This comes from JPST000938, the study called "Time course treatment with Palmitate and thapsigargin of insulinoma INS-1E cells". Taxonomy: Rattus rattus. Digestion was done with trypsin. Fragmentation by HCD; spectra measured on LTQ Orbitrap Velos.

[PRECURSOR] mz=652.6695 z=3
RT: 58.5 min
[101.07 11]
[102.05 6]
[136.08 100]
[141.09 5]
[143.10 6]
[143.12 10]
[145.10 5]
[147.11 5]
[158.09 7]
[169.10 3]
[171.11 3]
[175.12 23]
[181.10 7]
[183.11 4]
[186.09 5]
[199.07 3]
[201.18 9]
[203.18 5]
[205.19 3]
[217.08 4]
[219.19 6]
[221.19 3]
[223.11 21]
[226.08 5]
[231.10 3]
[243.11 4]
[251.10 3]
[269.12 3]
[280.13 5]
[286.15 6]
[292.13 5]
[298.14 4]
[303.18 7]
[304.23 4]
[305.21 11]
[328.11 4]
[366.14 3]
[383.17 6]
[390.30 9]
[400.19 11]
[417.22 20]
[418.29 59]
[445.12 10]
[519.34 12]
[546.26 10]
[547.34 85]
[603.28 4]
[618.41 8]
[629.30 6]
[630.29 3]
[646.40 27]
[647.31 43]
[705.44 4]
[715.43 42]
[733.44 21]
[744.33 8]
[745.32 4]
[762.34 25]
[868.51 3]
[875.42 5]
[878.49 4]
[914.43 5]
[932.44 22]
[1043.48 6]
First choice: (+304.21)-LEVSYQGLDTENQR
Match probability: 0.99
Lower-ranked matches: none
Modified residues: an iTRAQ 8-plex tag on the N-terminus | Calculated monoisotopic mass: 1954.9903 Da | Share of listed intensity explained: 86% | Bond coverage: 12 of 13 | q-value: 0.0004 | Protein match: Coiled coil domain containing 88A (Ccdc88a, A0ABK0LW68) | Observed mass: 1954.987 Da | Order not shown by the fragments: Y5-Q6
Peak labels:
[101.07 11] imm(Q)
[102.05 6] imm(E)
[136.08 100] imm(Y)
[141.09 5] unassigned
[143.10 6] unassigned
[143.12 10] internal GL-CO
[145.10 5] unassigned
[147.11 5] unassigned
[158.09 7] y1-NH3
[169.10 3] unassigned
[171.11 3] internal GL
[175.12 23] y1
[181.10 7] unassigned
[183.11 4] unassigned
[186.09 5] internal QG
[199.07 3] internal DT-H2O
[201.18 9] unassigned
[203.18 5] unassigned
[205.19 3] unassigned
[217.08 4] internal DT
[219.19 6] unassigned
[221.19 3] unassigned
[223.11 21] internal SY-CO
[226.08 5] unassigned
[231.10 3] internal TE
[243.11 4] internal NQ
[251.10 3] internal SY
[269.12 3] unassigned
[280.13 5] unassigned
[286.15 6] y2-NH3
[292.13 5] internal YQ
[298.14 4] unassigned
[303.18 7] y2
[304.23 4] unassigned
[305.21 11] whole tag
[328.11 4] unassigned
[366.14 3] unassigned
[383.17 6] unassigned
[390.30 9] a1
[400.19 11] y3-NH3
[417.22 20] y3
[418.29 59] b1
[445.12 10] unassigned
[519.34 12] a2
[546.26 10] y4
[547.34 85] b2
[603.28 4] y10-H2O^2+
[618.41 8] a3
[629.30 6] y5-H2O
[630.29 3] y5-NH3
[646.40 27] b3
[647.31 43] y5
[705.44 4] a4
[715.43 42] b4-H2O
[733.44 21] b4
[744.33 8] y6-H2O
[745.32 4] y6-NH3
[762.34 25] y6
[868.51 3] unassigned
[875.42 5] y7
[878.49 4] b5-H2O
[914.43 5] y8-H2O
[932.44 22] y8
[1043.48 6] y9-NH3